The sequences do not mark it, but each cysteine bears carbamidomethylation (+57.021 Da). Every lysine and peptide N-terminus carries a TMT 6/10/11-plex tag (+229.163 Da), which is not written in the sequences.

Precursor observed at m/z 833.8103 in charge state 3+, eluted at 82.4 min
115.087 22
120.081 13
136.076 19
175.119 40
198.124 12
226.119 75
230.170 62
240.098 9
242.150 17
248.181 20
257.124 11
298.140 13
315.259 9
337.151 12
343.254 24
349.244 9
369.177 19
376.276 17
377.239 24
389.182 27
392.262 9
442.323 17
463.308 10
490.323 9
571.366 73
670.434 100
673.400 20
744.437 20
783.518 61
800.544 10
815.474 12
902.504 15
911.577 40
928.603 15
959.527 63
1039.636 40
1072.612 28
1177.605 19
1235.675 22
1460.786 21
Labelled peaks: 670.434 b4, 226.119 int QP, 571.366 b3, 959.527 y10, 230.170 tag ion, 783.518 b5, 1039.636 b7, 911.577 b6, 175.119 y1, 1072.612 y11, 389.182 int PQY, 343.254 b1, 1235.675 y12, 1460.786 y14, 673.400 y6, 744.437 y7, 136.076 Y immonium, 442.323 b2, 242.150 int LQ, 902.504 y9, 198.124 int QP-CO, 815.474 y8, 257.124 int QQ, 315.259 a1
Call: IVEVLQQPQYLGSAAGTVLQR [99%]
Mods: only the fixed ones; Calculated mass: 2498.4060 Da; Mass error: +1.2 ppm; Intensity explained: 78%; Backbone bonds with an ion: 15 of 20; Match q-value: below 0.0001; Protein: Nitrate import ATP-binding protein NrtC (nrtC, P38045); Position in protein: 519-539; Residues whose order the peaks leave open: P8-Q9, G16-Q20

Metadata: Organism of origin: Synechococcus elongatus PCC 7942 = FACHB-805. Proteomic analysis of a Synechococcus elongatus PCC 7942 strain engineered for inducible sucrose secretion, to see how sucrose export changes the proteome. Samples were TMT-labelled and pooled, so the single run holds several conditions mixed together. Digestion was done with trypsin. Spectra were acquired on Q Exactive HF.